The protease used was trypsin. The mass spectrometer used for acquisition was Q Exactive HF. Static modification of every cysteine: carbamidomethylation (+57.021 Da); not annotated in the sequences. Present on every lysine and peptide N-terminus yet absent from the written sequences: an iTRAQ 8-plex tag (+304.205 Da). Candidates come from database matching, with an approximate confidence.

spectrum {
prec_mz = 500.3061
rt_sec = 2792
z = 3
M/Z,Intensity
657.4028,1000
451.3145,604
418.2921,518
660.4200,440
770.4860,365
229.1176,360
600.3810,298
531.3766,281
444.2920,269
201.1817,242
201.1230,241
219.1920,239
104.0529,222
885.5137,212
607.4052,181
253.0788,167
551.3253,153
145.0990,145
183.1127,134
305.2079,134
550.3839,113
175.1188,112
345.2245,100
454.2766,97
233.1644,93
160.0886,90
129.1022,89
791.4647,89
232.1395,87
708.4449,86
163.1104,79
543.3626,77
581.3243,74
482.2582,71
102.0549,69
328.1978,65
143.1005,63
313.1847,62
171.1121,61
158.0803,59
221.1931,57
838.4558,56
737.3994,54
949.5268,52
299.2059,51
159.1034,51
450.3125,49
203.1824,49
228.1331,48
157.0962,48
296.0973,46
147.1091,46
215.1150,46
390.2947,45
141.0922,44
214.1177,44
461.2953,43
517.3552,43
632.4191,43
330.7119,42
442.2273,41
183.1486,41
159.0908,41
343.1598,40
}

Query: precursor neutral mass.
Evaluating 3 × (m/z − 1.00728) gives 1497.896 Da.

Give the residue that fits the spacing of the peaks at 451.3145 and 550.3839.
The gap is 99.0694, which matches valine (V), residue mass 99.0684.

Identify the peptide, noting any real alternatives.
LLEMTGVK
Confidence: near certain, 99%

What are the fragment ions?
451.3145 = y1, 418.2921 = b1, 660.4200 = b3, 531.3766 = b2, 104.0529 = immonium M, 607.4052 = y3, 305.2079 = whole tag, 550.3839 = y2, 791.4647 = b4, 708.4449 = y4, 102.0549 = immonium E, 949.5268 = b6, 390.2947 = a1, 632.4191 = a3

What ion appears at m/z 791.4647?
The peak at m/z 791.4647 is the ion b4, which here means the first 4 residues (LLEM), charge 1+.

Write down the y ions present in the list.
y1, y2, y3 and y4.

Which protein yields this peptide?
acetyl-CoA C-acetyltransferase (C7M84_020534, A0A3R7LQH2), residues 321 to 328; the same sequence is also encoded elsewhere (other genes: 1).